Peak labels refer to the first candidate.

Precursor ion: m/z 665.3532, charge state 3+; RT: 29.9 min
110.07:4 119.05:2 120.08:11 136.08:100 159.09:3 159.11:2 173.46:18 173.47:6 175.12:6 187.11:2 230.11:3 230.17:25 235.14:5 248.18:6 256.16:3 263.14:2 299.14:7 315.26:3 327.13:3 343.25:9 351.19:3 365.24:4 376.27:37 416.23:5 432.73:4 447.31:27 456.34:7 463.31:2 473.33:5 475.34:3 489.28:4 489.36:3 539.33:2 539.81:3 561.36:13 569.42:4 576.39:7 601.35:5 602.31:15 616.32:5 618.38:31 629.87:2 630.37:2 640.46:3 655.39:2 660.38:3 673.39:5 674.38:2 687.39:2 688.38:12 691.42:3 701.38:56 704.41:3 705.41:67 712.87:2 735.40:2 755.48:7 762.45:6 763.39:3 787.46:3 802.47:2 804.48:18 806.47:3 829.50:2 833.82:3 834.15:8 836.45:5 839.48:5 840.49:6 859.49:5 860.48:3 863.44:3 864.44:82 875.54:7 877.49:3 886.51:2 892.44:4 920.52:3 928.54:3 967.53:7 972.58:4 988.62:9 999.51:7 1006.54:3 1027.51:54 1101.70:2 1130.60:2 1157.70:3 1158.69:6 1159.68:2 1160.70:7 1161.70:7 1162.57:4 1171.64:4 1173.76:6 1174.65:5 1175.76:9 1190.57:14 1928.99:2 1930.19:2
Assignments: Y immonium at 136.08; W immonium at 159.09; int. VS-CO at 159.11; int. VS at 187.11; whole tag at 230.17; int. VY-CO at 235.14; int. VY at 263.14; int. YY-CO at 299.14; int. YY at 327.13; y1 at 376.27; b2 at 416.23; y2 at 447.31; y3 at 561.36; y4-NH3 at 601.35; b3 at 602.31; y4 at 618.38; a4 at 673.39; y5-H2O at 687.39; y5-NH3 at 688.38; b4 at 701.38; y5 at 705.41; y6-NH3 at 787.46; y6 at 804.48; a5 at 836.45; b5 at 864.44; y7 at 967.53; a6 at 999.51; b6 at 1027.51; y8 at 1130.60; a7 at 1162.57; b7 at 1190.57
Peptide call: (tmt)-GEWVYYYVSGNAK(tmt)
Probability correct: 99%
Calculated mass: 1993.0351 Da
Matched intensity: 67%
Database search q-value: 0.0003
Precursor neutral mass: 1993.038 Da
Likely co-fragmented peptide: (tmt)-LILADLSK(tmt)/2 at m/z 665.94, with b2 at 456.34; y2 at 463.31; b3 at 569.42; y3 at 576.39; b4 at 640.46; y4 at 691.42; b5 at 755.48; y5 at 762.45; y6 at 875.54; y7 at 988.62

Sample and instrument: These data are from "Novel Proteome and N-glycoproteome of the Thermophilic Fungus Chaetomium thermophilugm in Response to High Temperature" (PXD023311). The material is from Thermochaetoides thermophila. The sample: strain: CGMCC 3.17990; material: mycelium; medium: CCM medium; time: 3 days growth; temperature: 30, 50 and 55 °C mixed in one TMT set; fraction: 1. For digestion, trypsin was used. The instrument in this experiment was Q Exactive Plus; ions were fragmented by HCD.